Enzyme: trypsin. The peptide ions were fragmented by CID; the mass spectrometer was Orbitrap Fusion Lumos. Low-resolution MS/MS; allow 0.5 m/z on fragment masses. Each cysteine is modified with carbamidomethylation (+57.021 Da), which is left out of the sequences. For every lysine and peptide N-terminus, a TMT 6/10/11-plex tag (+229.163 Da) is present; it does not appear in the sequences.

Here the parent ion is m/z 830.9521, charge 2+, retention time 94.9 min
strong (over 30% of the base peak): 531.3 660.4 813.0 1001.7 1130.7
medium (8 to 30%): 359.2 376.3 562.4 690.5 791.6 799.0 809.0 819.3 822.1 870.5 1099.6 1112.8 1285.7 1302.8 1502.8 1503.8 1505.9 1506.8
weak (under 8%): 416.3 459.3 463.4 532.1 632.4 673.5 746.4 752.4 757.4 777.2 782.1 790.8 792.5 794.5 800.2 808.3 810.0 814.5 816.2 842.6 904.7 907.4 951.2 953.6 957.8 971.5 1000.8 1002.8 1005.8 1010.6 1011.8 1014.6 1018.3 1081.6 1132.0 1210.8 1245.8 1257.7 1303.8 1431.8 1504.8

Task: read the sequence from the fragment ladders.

Precursor at m/z 830.9521 and 2+, hence neutral mass 1659.890 Da.

y series | from C-terminus | start H2O + H+ (19.018):
y1 376.3: +357.3 = K(+229.16)
y2 562.4: +186.1 = W
y3 690.5: +128.1 = Q
y4 791.6: +101.1 = T
y5 904.7: +113.1 = L/I
y6 1001.7: +97.0 = P
y7 1130.7: +129.0 = E
y8 1245.8: +115.1 = D
y9 1302.8: +57.0 = G
Going from the last y ion to the whole peptide (MH+): 358.1 = E with the terminal +229.16

b ions, from the N-terminus, starting at a proton (1.007):
b1 359.2: +358.2 = E with the terminal +229.16
b2 416.3: +57.1 = G
b3 531.3: +115.0 = D
b4 660.4: +129.1 = E
b5 757.4: +97.0 = P
b6 870.5: +113.1 = L/I
b7 971.5: +101.0 = T
b8 1099.6: +128.1 = Q
b9 1285.7: +186.1 = W
(MH+ - H2O) less the final b ion: 357.2 = K(+229.16)

The peptide comes out as EGDEPITQWK, calculated mass 1659.887 Da. Caveat: nothing in these steps tells L from I.

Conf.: firm, 99%
Fragment ions: 376.3 is y1, 562.4 is y2, 690.5 is y3, 791.6 is y4, 904.7 is y5, 1001.7 is y6, 1130.7 is y7, 1245.8 is y8, 1302.8 is y9, 359.2 is b1, 416.3 is b2, 531.3 is b3, 660.4 is b4, 757.4 is b5, 870.5 is b6, 971.5 is b7, 1099.6 is b8, 1285.7 is b9, 673.5 is y3-NH3, 1112.8 is y7-H2O, 953.6 is b7-H2O, 1081.6 is b8-H2O, 632.4 is a4, 842.6 is a6, 1257.7 is a9, 822.1 is precursor-H2O^2, 792.5 is y4 isotope, 1002.8 is y6 isotope, 1303.8 is y9 isotope